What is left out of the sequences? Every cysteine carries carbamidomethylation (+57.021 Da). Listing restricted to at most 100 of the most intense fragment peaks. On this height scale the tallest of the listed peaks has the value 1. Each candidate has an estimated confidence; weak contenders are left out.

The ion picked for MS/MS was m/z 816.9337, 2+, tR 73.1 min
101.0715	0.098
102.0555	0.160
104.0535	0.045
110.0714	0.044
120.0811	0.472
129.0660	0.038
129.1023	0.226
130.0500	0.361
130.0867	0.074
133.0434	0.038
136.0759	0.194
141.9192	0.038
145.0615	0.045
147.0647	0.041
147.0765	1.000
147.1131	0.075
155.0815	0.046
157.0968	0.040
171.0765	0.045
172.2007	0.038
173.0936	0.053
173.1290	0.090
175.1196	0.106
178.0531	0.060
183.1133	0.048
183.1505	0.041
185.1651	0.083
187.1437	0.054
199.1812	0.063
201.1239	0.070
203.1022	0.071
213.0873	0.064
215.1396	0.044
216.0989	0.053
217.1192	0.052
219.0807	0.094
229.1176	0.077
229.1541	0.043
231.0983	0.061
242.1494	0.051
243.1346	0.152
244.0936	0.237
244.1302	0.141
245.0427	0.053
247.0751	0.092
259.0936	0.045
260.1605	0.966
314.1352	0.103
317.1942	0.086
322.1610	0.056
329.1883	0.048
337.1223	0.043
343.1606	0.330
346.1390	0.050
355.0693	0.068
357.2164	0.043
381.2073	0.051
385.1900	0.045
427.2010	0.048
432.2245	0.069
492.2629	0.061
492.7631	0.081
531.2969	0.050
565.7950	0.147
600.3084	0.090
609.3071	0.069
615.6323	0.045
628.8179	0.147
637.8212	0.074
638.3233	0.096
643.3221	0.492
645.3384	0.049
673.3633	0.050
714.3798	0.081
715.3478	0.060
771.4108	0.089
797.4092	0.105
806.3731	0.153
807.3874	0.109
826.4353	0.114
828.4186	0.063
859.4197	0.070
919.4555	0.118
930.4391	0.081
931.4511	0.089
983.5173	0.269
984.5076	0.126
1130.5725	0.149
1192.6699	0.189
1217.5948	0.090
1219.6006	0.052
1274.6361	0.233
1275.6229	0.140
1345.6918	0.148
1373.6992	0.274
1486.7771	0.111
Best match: EVVRTETPAFSGVLQ - 85%; alternatively VEVRTETPAFSGVLQ - 10%
Modifications: none; Chemical formula: C72H117N19O24; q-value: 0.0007; Specificity: one end was not made by the enzyme; Residues whose order the peaks leave open: E1-V2, V3-E6, T7-A9
Ion assignments, taking the likeliest candidate: 147.0765 [y1]; 260.1605 [y2]; 229.1176 [b2]; 714.3798 [b6]; 983.5173 [b9]; 492.2629 [b9²⁺]; 1130.5725 [b10]; 565.7950 [b10²⁺]; 1217.5948 [b11]; 609.3071 [b11²⁺]; 1274.6361 [b12]; 637.8212 [b12²⁺]; 1373.6992 [b13]; 1486.7771 [b14]; 129.0660 [y1-H2O]; 130.0500 [y1-NH3]; 242.1494 [y2-H2O]; 243.1346 [y2-NH3]; 797.4092 [b7-H2O]; 600.3084 [b11-H2O²⁺]; 628.8179 [b12-H2O²⁺]; 102.0555 [a1]; 201.1239 [a2]; 129.1023 [internal-GV-CO]; 145.0615 [internal-SG]; 157.0968 [internal-GV]; 203.1022 [internal-TE-CO]; 213.0873 [internal-TE-H2O]; 231.0983 [internal-TE]; 244.1302 [internal-SGV]; 101.0715 [imm. Q]; 120.0811 [imm. F]; 638.3233 [b12²⁺ 13C]

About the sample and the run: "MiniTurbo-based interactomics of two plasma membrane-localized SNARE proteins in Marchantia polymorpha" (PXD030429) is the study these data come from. Species of origin: Marchantia polymorpha. Proteins were proteolysed with trypsin. Instrument and fragmentation method: Q Exactive, HCD.